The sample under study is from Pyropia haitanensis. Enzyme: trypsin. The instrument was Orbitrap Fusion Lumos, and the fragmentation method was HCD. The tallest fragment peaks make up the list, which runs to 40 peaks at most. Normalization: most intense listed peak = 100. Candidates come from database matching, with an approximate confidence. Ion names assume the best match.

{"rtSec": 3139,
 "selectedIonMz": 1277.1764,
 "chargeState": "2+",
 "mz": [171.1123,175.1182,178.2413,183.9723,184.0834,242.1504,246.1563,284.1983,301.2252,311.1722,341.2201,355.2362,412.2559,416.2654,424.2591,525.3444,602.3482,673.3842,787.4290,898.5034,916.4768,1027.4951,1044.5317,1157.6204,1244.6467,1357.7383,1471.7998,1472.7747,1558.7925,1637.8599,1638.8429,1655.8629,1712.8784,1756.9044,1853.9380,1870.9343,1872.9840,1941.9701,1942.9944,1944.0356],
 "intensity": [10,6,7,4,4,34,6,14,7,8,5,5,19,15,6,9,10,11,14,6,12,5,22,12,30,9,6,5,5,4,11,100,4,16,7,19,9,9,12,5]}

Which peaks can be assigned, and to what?
ion	m/z
b2	171.1123
y1	175.1182
int LQ	242.1504
y2	246.1563
b3	284.1983
int VLQ	341.2201
int LQI	355.2362
b4	412.2559
y4	416.2654
b5	525.3444
y5	602.3482
y6	673.3842
y7	787.4290
b9	898.5034
y8	916.4768
y9-NH3	1027.4951
y9	1044.5317
y10	1157.6204
y11	1244.6467
y12	1357.7383
y13	1471.7998
y14	1558.7925
b16	1637.8599
y15-NH3	1638.8429
y15	1655.8629
y16	1756.9044
y17-NH3	1853.9380
y17	1870.9343

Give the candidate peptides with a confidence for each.
1. AVLQITGNTPSNLSIQENAWGLAR: very strong, 99%

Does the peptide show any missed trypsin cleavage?
No missed sites.

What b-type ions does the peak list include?
b2, b3, b4, b5, b9 and b16.